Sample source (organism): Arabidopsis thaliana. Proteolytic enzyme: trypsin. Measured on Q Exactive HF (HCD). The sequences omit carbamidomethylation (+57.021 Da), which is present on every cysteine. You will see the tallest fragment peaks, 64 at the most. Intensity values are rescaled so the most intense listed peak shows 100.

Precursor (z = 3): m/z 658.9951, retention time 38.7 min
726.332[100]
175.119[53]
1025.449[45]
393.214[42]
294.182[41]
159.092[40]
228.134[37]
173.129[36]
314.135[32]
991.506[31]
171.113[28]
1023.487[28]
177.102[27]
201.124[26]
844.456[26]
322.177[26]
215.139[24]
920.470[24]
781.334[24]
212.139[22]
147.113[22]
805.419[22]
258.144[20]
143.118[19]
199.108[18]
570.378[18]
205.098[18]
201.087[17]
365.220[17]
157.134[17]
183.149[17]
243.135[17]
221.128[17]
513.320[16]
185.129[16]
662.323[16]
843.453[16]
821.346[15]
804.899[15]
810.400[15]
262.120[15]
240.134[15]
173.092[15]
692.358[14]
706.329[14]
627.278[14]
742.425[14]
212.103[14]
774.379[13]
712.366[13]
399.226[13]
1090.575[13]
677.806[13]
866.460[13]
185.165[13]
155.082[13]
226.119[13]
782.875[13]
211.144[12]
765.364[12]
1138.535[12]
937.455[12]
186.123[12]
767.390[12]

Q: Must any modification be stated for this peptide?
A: No, nothing to report.

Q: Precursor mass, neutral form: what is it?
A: 1973.963 Da, obtained as 3 × (m/z − 1.00728).

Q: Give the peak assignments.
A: y1 +R 175.119, y5 706.329, y6 +D 821.346, y8 +GF 1025.449, y9 +L 1138.535, y10++ +D 627.278, y11++ +T 677.806, y12++ +P 726.332, y13++ +I 782.875, b3-H2O 322.177, b4-H2O 393.214, a2 199.108, int PTD 314.135

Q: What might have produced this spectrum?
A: EPIAIPTDLGFDENCKR, probability 99%
Probably co-isolated: LNVADIESTISR, charge 2, m/z 659.36; its peaks: b2 228.134, y6 692.358, y8 920.470, y9 991.506, y10 1090.575